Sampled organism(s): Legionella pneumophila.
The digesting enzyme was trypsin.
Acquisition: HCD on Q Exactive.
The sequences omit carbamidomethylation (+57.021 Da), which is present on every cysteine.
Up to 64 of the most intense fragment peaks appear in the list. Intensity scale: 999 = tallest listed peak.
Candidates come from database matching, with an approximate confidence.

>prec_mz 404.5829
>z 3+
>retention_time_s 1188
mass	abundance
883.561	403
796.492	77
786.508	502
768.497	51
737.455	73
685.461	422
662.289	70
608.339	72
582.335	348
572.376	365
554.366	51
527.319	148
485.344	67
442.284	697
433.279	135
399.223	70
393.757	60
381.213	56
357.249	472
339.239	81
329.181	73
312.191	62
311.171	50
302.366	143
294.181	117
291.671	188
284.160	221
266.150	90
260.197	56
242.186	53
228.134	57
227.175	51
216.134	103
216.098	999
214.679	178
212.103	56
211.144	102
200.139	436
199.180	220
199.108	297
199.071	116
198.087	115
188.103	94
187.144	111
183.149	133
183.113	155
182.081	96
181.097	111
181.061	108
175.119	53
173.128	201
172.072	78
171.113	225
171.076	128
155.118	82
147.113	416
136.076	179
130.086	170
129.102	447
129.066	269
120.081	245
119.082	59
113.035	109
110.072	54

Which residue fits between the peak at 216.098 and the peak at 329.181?
gap=113.083; residue=leucine or isoleucine (L/I); residue mass=113.084

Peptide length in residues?
It contains 11 residues.

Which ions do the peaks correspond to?
216.10 [b2], 442.28 [y8^2], 786.51 [y7], 357.25 [y3], 129.10 [y1-18], 200.14 [internal NI-28], 685.46 [y6], 147.11 [y1], 883.56 [y8], 572.38 [y5], 199.11 [internal PT], 171.11 [internal PT-28], 130.09 [y1-17], 527.32 [internal PTLSK], 433.28 [y8-18^2], 183.15 [internal IP-28], 294.18 [internal IPT-18], 199.07 [b2-17], 198.09 [b2-18], 181.10 [internal PT-18], 216.13 [internal SK], 211.14 [internal IP], 188.10 [a2], 339.24 [y3-18], 329.18 [b3], 399.22 [internal PTLS], 485.34 [y4], 312.19 [internal IPT], 393.76 [y7^2], 228.13 [internal NI], 260.20 [y2], 242.19 [y2-18], 768.50 [y7-18], 554.37 [y5-18], 311.17 [b3-18]

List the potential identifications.
TNIPTLSKPIK (confidence 99%)

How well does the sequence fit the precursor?
The mass error is -1.4 ppm, as the calculated m/z is 404.5835.

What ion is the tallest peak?
The peak at m/z 216.098 is b2: the first 2 residues (TN), charge 1+.

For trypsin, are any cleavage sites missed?
None present.